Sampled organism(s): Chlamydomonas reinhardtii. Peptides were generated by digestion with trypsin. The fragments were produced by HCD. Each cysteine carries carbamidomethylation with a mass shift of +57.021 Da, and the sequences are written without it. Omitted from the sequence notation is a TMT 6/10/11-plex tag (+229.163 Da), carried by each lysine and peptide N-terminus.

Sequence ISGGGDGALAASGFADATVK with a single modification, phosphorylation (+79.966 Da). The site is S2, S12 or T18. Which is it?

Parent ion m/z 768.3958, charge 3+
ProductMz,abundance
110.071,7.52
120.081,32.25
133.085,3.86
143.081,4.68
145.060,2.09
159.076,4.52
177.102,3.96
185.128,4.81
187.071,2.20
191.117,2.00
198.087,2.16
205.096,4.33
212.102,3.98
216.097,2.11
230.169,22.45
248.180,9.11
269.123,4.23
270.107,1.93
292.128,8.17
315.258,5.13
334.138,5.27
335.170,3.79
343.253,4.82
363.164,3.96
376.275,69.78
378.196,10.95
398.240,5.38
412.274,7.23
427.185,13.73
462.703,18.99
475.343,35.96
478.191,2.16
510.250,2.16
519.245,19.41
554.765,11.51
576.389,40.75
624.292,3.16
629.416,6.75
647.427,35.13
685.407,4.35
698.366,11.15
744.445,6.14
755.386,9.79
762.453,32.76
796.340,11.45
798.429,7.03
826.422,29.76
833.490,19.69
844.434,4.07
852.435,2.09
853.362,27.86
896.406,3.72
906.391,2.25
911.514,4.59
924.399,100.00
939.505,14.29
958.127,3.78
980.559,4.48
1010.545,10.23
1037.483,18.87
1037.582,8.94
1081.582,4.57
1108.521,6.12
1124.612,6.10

The site of modification is S2; the peptide is IS(ph)GGGDGALAASGFADATVK. Localization to S2 is in line with b(7) at 853.362, b(8) at 924.399 and b(9) at 1037.483; localization to S12 is not. Judged by y(3) at 576.389, y(4) at 647.427 and b(8) at 924.399, the fit is to S2 and not to T18.

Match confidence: confident
Matched peaks:
924.399,b(8)
376.275,y(1)
576.389,y(3)
475.343,y(2)
647.427,y(4)
762.453,y(5)
120.081,imm. F
826.422,b(8)-H3PO4
853.362,b(7)
230.169,tag ion
833.490,y(6)
1037.483,b(9)
939.505,b(9)-H3PO4
796.340,b(6)
698.366,b(6)-H3PO4
1010.545,b(10)-H3PO4
755.386,b(7)-H3PO4
1037.582,y(8)
292.128,SGF internal
412.274,b(2)-H3PO4
629.416,y(4)-H2O
744.445,y(5)-H2O
1108.521,b(10)
1124.612,y(9)
334.138,FAD internal
315.258,a(1)
343.253,b(1)
185.128,AL internal
143.081,AA internal
1081.582,b(11)-H3PO4
159.076,AS internal
980.559,y(7)
205.096,GF internal
363.164,ASGF internal
177.102,GF-CO internal
896.406,a(8)
624.292,b(4)
906.391,b(8)-H2O
187.071,AD internal
198.087,ASG-H2O internal
510.250,b(2)
216.097,ASG internal
145.060,SG internal